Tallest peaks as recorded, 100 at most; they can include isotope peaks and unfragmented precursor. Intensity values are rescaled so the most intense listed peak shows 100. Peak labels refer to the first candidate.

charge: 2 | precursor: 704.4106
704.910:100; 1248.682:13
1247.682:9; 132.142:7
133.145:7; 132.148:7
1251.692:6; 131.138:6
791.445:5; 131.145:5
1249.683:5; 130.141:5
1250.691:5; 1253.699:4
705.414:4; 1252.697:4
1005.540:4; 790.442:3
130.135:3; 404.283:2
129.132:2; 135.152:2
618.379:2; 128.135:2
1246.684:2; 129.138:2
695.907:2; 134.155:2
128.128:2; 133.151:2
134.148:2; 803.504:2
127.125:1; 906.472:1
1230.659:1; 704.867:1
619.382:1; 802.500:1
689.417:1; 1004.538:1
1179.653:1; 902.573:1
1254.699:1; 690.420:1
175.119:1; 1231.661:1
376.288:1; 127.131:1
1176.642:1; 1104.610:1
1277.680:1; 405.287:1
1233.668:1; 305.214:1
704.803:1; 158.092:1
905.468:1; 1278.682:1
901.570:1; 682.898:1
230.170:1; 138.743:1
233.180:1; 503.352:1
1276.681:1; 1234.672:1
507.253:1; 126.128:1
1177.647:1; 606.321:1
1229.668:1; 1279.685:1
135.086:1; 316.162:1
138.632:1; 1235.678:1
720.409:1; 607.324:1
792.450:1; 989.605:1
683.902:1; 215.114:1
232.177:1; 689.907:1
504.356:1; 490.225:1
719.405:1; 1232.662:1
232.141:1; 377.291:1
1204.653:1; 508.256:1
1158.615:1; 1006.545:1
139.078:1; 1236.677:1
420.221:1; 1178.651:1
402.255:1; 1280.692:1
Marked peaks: {"132.142": "tag reporter", "133.145": "tag reporter", "132.148": "tag reporter", "131.138": "tag reporter", "131.145": "tag reporter", "130.141": "tag reporter", "790.442": "y8", "130.135": "tag reporter", "404.283": "b1", "129.132": "tag reporter", "135.152": "tag reporter", "618.379": "b3", "128.135": "tag reporter", "129.138": "tag reporter", "134.155": "tag reporter", "128.128": "tag reporter", "133.151": "tag reporter", "134.148": "tag reporter", "127.125": "tag reporter", "619.382": "b3 iso1", "802.500": "b5", "689.417": "b4", "1004.538": "y10", "690.420": "b4 iso1", "175.119": "y1", "376.288": "a1", "127.131": "tag reporter", "405.287": "b1 iso1", "305.214": "intact tag", "158.092": "y1-NH3", "905.468": "y9", "901.570": "b6", "503.352": "b2", "507.253": "y5", "126.128": "tag reporter", "606.321": "y6", "316.162": "y3-NH3", "607.324": "y6 iso1", "215.114": "y2-NH3", "504.356": "b2 iso1", "490.225": "y5-NH3", "719.405": "y7", "232.141": "y2", "377.291": "a1 iso1", "508.256": "y5 iso1", "420.221": "y4"}
Sequence: [+304.2071]-VVDAIVSSTGR
Confidence: high, 99%
Calculated monoisotopic mass: 1406.8054 Da; Explained intensity: 31%; Backbone bonds with an ion: 9 of 10; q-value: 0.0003; Species: Mus musculus; Neutral mass: 1406.807 Da

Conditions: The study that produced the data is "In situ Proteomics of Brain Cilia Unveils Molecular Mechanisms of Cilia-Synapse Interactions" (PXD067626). The sample under study is from Mus musculus. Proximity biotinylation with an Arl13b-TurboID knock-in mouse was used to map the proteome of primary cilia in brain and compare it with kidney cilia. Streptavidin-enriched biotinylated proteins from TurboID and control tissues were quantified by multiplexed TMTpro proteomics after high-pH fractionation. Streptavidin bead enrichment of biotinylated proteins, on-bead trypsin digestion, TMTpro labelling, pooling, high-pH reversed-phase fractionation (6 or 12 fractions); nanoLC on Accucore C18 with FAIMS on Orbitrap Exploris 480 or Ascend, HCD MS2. The sample: extract: streptavidin-enriched biotinylated proteins; fraction: fraction 7. The proteins were cleaved with trypsin. Fragmentation: HCD.